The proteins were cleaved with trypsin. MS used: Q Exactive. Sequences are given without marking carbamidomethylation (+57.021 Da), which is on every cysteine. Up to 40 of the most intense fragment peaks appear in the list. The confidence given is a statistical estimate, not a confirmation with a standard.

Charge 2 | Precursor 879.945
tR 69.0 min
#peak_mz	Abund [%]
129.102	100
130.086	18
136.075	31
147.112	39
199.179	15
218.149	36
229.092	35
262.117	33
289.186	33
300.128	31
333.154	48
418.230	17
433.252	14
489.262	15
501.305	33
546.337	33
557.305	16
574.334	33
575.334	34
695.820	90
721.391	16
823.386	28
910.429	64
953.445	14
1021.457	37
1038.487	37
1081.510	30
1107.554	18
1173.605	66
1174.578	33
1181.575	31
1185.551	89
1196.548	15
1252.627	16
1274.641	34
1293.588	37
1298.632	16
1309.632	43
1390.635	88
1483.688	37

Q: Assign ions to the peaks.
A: 147.112 = y1, 218.149 = y2, 289.186 = y3, 418.230 = y4, 489.262 = y5, 823.386 = y8, 910.429 = y9, 1038.487 = y10, 1185.551 = y11, 1298.632 = y12, 1483.688 = y14, 574.334 = b5, 721.391 = b6, 1107.554 = b10, 129.102 = y1-H2O, 130.086 = y1-NH3, 1021.457 = y10-NH3, 557.305 = b5-NH3, 1252.627 = b11-H2O, 546.337 = a5, 262.117 = internal FN, 333.154 = internal FNA, 136.075 = imm(Y)

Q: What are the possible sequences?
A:
1) KFNALFQSGNYAEAAK | 0.99

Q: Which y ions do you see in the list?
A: y1, y2, y3, y4, y5, y8, y9, y10, y11, y12 and y14.